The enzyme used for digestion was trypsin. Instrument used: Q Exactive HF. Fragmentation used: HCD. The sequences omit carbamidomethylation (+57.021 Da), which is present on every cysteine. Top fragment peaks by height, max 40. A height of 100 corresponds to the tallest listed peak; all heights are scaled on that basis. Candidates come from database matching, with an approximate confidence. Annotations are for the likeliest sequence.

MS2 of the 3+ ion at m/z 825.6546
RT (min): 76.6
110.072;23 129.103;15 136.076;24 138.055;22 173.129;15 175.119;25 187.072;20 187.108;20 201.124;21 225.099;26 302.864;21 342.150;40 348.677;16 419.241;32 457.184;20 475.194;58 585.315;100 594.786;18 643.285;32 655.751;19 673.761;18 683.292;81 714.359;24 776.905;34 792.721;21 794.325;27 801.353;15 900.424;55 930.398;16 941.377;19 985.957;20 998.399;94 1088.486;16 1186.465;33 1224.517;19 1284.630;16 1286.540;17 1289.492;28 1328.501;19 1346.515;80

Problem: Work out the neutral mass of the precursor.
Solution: 2473.942 Da, the result of (m/z minus 1.00728) times 3.

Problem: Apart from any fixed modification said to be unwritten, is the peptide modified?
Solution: Modified: yes (phosphorylation on S19).

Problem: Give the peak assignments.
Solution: 175.119 -> y1, 419.241 -> y3, 683.292 -> y5, 342.150 -> y5++, 941.377 -> y7, 998.399 -> y8, 1186.465 -> y10, 225.099 -> b2, 475.194 -> b4, 643.285 -> b6, 801.353 -> b8, 930.398 -> b9, 1289.492 -> b12, 1346.515 -> b13, 673.761 -> b13++, 585.315 -> y5-H3PO4, 714.359 -> y6-H3PO4, 794.325 -> y6-H2O, 900.424 -> y8-H3PO4, 1088.486 -> y10-H3PO4, 457.184 -> b4-H2O, 1328.501 -> b13-H2O, 187.072 -> EG internal, 110.072 -> H immonium, 136.076 -> Y immonium

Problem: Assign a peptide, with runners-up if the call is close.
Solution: HSSYPAGTEDDEGMGEEPS(+79.97)PFR
Match probability: 99%

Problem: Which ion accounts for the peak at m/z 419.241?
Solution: The identity of the m/z 419.241 peak is y3: the last 3 residues (PFR), charge 1+.

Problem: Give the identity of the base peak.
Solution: At m/z 585.315 the ion is y5-H3PO4, which denotes the last 5 residues (PSPFR), charge 1+ after loss of phosphoric acid.

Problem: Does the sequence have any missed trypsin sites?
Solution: No, none.

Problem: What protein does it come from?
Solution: Bcl2-associated agonist of cell death (BAD, Q92934), residues 73 to 94.